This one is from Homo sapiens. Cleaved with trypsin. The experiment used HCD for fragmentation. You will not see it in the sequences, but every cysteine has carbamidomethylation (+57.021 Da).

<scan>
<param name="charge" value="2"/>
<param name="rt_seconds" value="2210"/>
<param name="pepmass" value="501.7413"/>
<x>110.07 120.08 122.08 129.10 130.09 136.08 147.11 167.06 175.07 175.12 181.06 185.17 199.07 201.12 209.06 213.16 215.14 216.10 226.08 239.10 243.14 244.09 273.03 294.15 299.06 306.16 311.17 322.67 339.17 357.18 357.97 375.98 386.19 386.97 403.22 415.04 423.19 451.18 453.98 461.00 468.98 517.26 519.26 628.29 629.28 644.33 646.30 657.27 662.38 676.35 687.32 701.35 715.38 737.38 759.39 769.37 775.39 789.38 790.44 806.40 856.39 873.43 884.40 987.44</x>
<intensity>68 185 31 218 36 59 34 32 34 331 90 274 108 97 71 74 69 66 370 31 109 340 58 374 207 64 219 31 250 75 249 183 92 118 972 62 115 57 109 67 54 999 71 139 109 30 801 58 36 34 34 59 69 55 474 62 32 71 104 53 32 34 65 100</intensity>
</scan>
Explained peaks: 175.12 y1; 306.16 y2; 403.22 y3; 517.26 y4; 646.30 y5; 759.39 y6; 873.43 y7; 244.09 b2; 357.18 b3; 386.19 y3-NH3; 628.29 y5-H2O; 226.08 b2-H2O; 339.17 b3-H2O; 216.10 a2; 215.14 internal LE-CO; 243.14 internal LE
Putative IDs:
#1 ENLENPMR: firm
Modified residues: none; Intensity explained: 54%; Bond coverage: 7 of 7; Taxon: Homo sapiens; Observed mass: 1001.468 Da